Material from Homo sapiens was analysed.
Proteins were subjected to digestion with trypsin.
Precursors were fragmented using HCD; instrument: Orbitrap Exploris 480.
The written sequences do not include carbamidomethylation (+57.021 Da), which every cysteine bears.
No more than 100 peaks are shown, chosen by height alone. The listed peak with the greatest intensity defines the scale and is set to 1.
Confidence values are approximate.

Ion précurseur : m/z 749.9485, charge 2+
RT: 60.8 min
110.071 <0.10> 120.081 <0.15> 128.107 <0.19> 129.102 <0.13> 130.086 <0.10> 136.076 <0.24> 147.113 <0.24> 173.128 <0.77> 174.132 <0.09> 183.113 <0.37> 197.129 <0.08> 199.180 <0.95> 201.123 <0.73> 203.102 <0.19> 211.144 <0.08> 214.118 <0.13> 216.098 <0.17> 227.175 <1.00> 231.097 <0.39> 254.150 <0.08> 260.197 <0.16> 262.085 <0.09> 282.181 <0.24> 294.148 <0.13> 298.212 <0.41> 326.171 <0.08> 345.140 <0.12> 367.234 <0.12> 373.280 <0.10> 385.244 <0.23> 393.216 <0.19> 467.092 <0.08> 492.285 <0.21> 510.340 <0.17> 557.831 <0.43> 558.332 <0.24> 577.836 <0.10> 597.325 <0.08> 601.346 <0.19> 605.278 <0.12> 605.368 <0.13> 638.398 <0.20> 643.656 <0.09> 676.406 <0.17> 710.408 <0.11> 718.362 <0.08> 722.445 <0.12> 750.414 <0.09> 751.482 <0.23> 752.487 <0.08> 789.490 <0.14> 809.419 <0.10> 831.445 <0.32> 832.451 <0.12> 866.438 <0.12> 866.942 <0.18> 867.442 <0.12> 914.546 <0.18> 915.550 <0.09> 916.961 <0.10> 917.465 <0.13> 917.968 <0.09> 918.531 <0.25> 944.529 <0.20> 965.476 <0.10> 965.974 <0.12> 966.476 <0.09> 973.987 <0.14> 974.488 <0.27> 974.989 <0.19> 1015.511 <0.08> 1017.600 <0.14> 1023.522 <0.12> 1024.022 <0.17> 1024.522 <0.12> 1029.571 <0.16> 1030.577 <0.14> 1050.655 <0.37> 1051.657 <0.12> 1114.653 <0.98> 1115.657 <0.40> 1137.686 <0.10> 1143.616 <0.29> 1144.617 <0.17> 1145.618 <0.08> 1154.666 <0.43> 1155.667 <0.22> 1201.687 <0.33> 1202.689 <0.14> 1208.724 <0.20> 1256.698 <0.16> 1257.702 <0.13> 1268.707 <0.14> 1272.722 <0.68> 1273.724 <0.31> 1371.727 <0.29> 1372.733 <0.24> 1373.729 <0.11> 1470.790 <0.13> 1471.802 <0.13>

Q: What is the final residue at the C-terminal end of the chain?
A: Lysine (K).

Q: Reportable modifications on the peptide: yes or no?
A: Yes, the following: oxidation on M13.

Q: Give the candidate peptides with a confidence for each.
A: ILASPVELALVVM(ox)K, 99%

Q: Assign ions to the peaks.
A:
m/z 227.175: b2
m/z 1114.653: y10
m/z 199.180: a2
m/z 1272.722: y12
m/z 557.831: y10 2+
m/z 298.212: b3
m/z 1115.657: y10 isotope
m/z 1050.655: y10-CH4SO
m/z 1201.687: y11
m/z 1273.724: y12 isotope
m/z 918.531: y8
m/z 147.113: y1
m/z 558.332: y10 2+ isotope
m/z 385.244: b4
m/z 492.285: y4
m/z 1208.724: y12-CH4SO
m/z 393.216: y3
m/z 601.346: y11 2+
m/z 676.406: y6
m/z 789.490: y7
m/z 1202.689: y11 isotope
m/z 1017.600: y9
m/z 129.102: y1-H2O
m/z 294.148: y2
m/z 605.368: y5
m/z 1051.657: y10-CH4SO isotope
m/z 367.234: b4-H2O
m/z 710.408: b7
m/z 130.086: y1-NH3
m/z 1137.686: y11-CH4SO
m/z 326.171: internal PVE
Apparently also in the isolation window: VTVNTNM(ox)VDLNDYLQHILK, 3+, precursor 749.39. Ions: b2 201.123, y2 260.197, y3 373.280, y4 510.340, y5 638.398, y6 751.482, y7 914.546, y8 1029.571, y9 1143.616, y10 1256.698, y11 1371.727, y12 1470.790